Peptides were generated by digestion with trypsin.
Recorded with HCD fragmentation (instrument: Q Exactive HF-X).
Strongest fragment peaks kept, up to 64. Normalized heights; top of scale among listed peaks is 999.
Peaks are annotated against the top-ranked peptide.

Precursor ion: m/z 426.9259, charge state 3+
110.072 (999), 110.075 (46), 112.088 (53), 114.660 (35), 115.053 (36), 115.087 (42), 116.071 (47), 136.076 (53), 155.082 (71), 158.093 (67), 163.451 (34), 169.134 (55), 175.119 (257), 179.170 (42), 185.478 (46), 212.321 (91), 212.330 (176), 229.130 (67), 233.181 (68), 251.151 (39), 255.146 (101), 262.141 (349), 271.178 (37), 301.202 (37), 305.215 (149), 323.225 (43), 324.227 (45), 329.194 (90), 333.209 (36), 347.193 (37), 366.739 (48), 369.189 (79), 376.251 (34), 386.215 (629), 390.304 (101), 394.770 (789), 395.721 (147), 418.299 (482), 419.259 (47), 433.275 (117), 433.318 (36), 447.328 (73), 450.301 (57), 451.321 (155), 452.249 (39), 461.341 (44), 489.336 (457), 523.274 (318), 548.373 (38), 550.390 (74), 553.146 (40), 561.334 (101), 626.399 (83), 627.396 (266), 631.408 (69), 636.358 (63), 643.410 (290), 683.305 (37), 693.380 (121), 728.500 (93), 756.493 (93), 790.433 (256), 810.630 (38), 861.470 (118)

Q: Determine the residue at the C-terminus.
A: R, arginine.

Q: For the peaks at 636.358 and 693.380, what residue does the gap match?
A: The two peaks differ by 57.022; this matches glycine (G), residue mass 57.021.

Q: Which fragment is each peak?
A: 175.12 = y1, 329.19 = y3, 386.22 = y4, 523.27 = y5, 262.14 = y5^2+, 636.36 = y6, 693.38 = y7, 347.19 = y7^2+, 790.43 = y8, 395.72 = y8^2+, 861.47 = y9, 418.30 = b1, 489.34 = b2, 643.41 = b4, 756.49 = b5, 158.09 = y1-17, 255.15 = y2-17, 369.19 = y4-17, 390.30 = a1, 461.34 = a2, 728.50 = a5, 155.08 = internal-PG, 251.15 = internal-LH, 110.07 = imm H, 112.09 = imm R-17, 305.22 = intact tag

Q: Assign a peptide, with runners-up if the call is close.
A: {"[TMTpro]-LAPGLHGGPR": "99%"}

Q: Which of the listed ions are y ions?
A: y1, y3, y4, y5, y6, y7, y8 and y9.

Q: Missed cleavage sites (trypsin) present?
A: None.